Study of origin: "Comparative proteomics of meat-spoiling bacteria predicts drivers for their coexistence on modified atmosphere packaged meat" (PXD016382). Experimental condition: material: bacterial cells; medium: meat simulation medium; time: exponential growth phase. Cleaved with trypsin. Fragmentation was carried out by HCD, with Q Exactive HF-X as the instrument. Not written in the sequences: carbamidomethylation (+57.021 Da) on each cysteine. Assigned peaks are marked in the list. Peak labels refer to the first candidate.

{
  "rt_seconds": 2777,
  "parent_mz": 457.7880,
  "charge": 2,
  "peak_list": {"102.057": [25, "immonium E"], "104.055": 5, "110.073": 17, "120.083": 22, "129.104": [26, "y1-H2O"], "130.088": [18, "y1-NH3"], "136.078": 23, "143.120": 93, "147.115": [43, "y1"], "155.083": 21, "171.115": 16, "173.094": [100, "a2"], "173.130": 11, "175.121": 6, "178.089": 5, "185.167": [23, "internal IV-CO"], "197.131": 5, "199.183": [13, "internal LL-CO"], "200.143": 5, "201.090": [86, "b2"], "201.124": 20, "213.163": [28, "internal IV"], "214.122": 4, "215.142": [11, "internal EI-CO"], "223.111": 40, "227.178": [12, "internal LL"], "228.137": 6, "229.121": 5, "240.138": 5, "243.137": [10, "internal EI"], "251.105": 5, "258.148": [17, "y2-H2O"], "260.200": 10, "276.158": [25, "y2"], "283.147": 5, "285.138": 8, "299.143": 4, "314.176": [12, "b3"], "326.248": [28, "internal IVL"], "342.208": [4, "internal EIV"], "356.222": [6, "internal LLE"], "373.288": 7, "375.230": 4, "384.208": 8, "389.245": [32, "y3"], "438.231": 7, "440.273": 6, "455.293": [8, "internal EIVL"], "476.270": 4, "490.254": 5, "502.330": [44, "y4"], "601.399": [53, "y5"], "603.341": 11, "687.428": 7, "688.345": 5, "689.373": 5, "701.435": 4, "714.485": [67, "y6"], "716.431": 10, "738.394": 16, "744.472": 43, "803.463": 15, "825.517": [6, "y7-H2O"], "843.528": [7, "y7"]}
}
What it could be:
1. AEIVLLEK (confidence 99%)
PTMs: none; Chemical formula: C42H75N9O13; Calculated monoisotopic mass: 913.5484 Da; Bonds covered: 7 of 7; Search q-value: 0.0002; Species: Carnobacterium maltaromaticum; Observed mass: 913.561 Da